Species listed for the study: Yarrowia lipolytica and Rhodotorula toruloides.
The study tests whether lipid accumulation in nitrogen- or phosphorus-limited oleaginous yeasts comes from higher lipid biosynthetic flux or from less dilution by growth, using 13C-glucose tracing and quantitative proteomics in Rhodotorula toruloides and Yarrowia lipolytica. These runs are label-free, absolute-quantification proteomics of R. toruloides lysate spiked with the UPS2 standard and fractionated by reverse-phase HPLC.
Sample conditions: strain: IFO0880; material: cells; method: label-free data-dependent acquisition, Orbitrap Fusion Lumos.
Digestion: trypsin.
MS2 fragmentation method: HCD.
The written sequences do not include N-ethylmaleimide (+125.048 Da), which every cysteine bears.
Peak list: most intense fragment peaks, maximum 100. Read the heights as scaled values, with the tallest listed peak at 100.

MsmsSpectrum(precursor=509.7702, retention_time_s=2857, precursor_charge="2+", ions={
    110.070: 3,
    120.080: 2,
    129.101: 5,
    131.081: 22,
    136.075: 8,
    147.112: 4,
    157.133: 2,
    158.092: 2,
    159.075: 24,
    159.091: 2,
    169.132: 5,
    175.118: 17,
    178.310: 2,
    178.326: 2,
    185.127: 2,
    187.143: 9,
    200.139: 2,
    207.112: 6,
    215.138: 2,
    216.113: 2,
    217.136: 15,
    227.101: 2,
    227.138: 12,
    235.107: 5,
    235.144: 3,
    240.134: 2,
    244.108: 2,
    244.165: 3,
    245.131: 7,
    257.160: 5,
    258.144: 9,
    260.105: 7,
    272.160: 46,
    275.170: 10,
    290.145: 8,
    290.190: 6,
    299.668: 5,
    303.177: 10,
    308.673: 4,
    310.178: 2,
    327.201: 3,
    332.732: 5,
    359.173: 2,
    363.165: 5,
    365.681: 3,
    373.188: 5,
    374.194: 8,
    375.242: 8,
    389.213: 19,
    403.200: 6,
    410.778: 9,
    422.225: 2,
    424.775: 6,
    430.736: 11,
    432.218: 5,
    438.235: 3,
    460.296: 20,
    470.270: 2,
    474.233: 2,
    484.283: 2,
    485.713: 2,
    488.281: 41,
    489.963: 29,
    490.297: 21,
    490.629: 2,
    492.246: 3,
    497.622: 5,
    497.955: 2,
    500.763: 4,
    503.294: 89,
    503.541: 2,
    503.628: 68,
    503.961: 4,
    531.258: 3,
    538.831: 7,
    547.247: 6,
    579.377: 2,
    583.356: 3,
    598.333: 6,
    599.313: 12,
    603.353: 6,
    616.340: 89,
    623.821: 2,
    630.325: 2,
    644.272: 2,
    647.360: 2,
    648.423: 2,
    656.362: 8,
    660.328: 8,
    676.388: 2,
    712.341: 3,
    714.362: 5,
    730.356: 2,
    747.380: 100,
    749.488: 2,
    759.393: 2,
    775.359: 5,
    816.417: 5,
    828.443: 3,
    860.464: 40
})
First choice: SALMQVVDR, probability 99%
PTMs: none | Elemental formula: C42H75N13O14S | Calculated monoisotopic mass: 1017.5277 Da | Precursor error: -1.8 ppm | Bond coverage: 7 of 8 | Order not fixed by the main ion series: S1-A2
Identified fragments: 175.118 [y1]; 290.145 [y2]; 389.213 [y3]; 488.281 [y4]; 616.340 [y5]; 308.673 [y5²⁺]; 747.380 [y6]; 374.194 [y6²⁺]; 860.464 [y7]; 430.736 [y7²⁺]; 159.075 [b2]; 272.160 [b3]; 403.200 [b4]; 531.258 [b5]; 630.325 [b6]; 158.092 [y1-NH3]; 470.270 [y4-H2O]; 598.333 [y5-H2O]; 599.313 [y5-NH3]; 299.668 [y5-H2O²⁺]; 730.356 [y6-NH3]; 365.681 [y6-NH3²⁺]; 422.225 [y7-NH3²⁺]; 131.081 [a2]; 244.165 [a3]; 500.763 [precursor-H2O²⁺]; 157.133 [internal-AL-CO]; 185.127 [internal-AL]; 217.136 [internal-LM-CO]; 245.131 [internal-LM]; 260.105 [internal-MQ]; 327.201 [internal-QVV]; 359.173 [internal-MQV]; 373.188 [internal-LMQ]